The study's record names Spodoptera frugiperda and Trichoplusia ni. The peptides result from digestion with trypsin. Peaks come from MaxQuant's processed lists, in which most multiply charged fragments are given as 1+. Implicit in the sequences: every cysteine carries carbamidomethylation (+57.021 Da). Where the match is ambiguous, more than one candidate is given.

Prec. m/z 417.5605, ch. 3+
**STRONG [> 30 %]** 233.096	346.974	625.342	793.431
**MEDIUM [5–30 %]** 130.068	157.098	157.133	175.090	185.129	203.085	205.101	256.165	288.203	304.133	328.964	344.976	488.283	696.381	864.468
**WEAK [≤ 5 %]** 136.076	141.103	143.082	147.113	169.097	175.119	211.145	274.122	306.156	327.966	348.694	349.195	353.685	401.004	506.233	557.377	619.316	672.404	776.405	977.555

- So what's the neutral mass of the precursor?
  (m/z − 1.00728) × 3 = 1249.660 Da.

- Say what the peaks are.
  175.119 y1; 288.203 y2; 488.283 y4; 625.342 y5; 696.381 y6; 348.694 y6 2+; 793.431 y7; 864.468 y8; 977.555 y9; 203.085 b2; 274.122 b3; 776.405 y7-NH3; 175.090 a2; 141.103 AP-CO internal; 143.082 AA internal; 157.133 AL-CO internal; 169.097 AP internal; 185.129 AL internal; 256.165 AAL internal; 306.156 PAH internal; 506.233 PAHAE internal; 619.316 PAHAEL internal

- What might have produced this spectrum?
  MAALAPAHAELR (confidence 0.99)

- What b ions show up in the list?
  b2 and b3.

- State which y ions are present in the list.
  y1, y2, y4, y5, y6, y7, y8 and y9.

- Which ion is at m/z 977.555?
  Ion y9 is the peak at m/z 977.555: the last 9 residues (LAPAHAELR), charge 1+.